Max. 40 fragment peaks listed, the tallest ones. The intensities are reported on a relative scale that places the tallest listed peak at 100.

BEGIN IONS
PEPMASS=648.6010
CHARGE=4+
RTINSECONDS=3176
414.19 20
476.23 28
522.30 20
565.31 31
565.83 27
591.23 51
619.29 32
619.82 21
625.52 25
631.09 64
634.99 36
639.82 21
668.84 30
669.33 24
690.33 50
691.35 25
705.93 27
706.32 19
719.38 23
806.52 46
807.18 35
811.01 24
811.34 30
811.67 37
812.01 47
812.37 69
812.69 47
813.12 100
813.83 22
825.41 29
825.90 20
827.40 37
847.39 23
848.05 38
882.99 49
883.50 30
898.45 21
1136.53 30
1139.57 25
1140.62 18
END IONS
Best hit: (+304.21)-K(+304.21)WEGQVTGQAAHVDTAER, firm, 99%
Modified residues: a TMTpro tag on the N-terminus and a TMTpro tag on K1
Chemical formula: C100[13C]14H181N29[15N]4O35
Monoisotopic mass: 2590.3749 Da
Share of listed intensity explained: 40%
Bonds covered: 8 of 17
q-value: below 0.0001
Protein: Glycosyltransferase 2-like domain-containing protein (KY5_4303c, A0A291QC89)
Species: Streptomyces formicae
Stretches of unproven order: K1-T7, G8-Q9, T15-E17
Annotated peaks: y7(2+) = 414.19, y4 = 476.23, y5 = 591.23, b12(3+) = 634.99, b6(2+) or y13-H2O(2+) = 668.84, y6 = 690.33, y6+i = 691.35, b14(3+) = 706.32, b7(2+) = 719.38, b17(3+) = 806.52, b9(2+) = 812.37, y16-H2O(2+) = 825.90, y7 = 827.40, b10(2+) = 847.39, b11(2+) = 882.99, y8 = 898.45

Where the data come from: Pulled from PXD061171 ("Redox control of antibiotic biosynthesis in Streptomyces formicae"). Taxon: Streptomyces formicae. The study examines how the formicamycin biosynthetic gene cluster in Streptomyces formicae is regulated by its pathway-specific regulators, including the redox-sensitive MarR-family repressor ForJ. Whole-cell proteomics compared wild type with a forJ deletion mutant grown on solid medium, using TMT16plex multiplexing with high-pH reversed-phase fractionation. Recorded for this sample: material: whole-cell biomass; medium: SFM agar; time: 5 days growth. Peptides were generated by digestion with trypsin. Mass spectrometer Orbitrap Eclipse, fragmentation CID. Fragment m/z values are accurate only to about 0.5.